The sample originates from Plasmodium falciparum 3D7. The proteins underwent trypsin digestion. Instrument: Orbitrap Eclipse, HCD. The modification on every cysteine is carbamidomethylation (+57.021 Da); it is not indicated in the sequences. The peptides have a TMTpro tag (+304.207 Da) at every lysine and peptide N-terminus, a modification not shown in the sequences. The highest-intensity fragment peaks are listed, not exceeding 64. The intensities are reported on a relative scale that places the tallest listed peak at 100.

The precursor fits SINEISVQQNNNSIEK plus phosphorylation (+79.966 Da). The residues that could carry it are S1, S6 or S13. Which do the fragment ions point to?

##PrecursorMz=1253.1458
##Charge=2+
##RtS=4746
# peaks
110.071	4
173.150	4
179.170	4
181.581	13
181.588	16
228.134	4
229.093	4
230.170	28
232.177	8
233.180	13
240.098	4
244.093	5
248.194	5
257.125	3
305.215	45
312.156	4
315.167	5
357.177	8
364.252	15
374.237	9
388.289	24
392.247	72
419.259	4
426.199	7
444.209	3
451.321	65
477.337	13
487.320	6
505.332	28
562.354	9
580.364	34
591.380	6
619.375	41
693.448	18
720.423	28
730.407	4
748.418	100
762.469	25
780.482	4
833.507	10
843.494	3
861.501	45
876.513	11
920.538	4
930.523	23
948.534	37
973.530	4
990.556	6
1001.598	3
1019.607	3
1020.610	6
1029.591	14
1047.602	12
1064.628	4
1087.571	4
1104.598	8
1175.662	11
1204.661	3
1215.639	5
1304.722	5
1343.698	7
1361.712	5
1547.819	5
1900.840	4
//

With the modification at S13, the peptide reads SINEISVQQNNNS[Phospho]IEK. Ion evidence (b_6 at 948.534, b_7 at 1047.602 and b_8 at 1175.662) fits S13, not S6. b_1 at 392.247, b_4 at 748.418 and b_5 at 861.501 can be explained by S13 but not by S1.

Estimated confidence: very high
Fragment ions: 451.321 -> y_1, 580.364 -> y_2, 693.448 -> y_3, 392.247 -> b_1, 505.332 -> b_2, 619.375 -> b_3, 748.418 -> b_4, 861.501 -> b_5, 948.534 -> b_6, 1047.602 -> b_7, 1175.662 -> b_8, 562.354 -> y_2-H2O, 762.469 -> y_4-H3PO4, 876.513 -> y_5-H3PO4, 990.556 -> y_6-H3PO4, 1104.598 -> y_7-H3PO4, 487.320 -> b_2-H2O, 730.407 -> b_4-H2O, 843.494 -> b_5-H2O, 930.523 -> b_6-H2O, 1029.591 -> b_7-H2O, 364.252 -> a_1, 477.337 -> a_2, 591.380 -> a_3, 720.423 -> a_4, 833.507 -> a_5, 920.538 -> a_6, 1019.607 -> a_7, 228.134 -> internal-IN, 229.093 -> internal-NN, 244.093 -> internal-NE, 257.125 -> internal-QQ, 315.167 -> internal-SVQ, 357.177 -> internal-INE, 444.209 -> internal-NEIS, 305.215 -> tag ion